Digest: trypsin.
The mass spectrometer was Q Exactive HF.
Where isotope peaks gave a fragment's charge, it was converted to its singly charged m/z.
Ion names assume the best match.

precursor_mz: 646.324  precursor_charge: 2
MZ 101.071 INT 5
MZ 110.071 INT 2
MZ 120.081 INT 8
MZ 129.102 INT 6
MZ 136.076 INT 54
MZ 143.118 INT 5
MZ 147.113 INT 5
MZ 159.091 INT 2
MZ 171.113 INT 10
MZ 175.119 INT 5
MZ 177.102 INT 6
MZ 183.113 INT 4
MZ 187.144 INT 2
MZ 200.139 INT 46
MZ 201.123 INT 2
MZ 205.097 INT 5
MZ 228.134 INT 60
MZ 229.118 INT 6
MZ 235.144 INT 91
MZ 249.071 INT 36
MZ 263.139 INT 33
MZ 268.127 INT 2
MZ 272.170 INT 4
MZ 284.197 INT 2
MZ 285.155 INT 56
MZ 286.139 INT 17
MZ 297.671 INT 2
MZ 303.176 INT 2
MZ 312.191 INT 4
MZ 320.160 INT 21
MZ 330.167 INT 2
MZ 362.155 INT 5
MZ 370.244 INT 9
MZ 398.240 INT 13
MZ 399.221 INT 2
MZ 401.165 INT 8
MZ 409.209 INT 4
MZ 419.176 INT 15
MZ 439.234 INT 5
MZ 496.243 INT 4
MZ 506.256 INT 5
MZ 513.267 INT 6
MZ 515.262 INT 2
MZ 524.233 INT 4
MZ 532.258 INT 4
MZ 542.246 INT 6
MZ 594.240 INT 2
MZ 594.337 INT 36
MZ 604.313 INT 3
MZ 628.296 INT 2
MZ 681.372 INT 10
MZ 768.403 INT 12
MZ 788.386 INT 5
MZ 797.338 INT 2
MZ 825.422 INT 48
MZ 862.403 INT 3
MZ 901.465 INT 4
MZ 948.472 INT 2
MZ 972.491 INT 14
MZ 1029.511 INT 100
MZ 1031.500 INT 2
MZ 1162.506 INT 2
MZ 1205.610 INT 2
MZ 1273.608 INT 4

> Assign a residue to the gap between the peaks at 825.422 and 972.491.
The spacing comes out at 147.069. That corresponds to phenylalanine (F), residue mass 147.068.

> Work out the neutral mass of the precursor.
That works out to 1290.633 Da: (m/z − 1.00728) × 2.

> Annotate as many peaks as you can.
120.081 is imm(F), 136.076 is imm(Y), 175.119 is y1, 177.102 is GF-CO internal, 205.097 is GF internal, 235.144 is a2, 263.139 is b2, 272.170 is y2, 297.671 is y6^2, 320.160 is b3, 506.256 is y11-H2O^2, 515.262 is y11^2, 594.337 is y6, 681.372 is y7, 768.403 is y8, 825.422 is y9, 972.491 is y10, 1029.511 is y11

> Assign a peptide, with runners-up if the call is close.
  YVGFGSSPGPAPR (prob. 99%)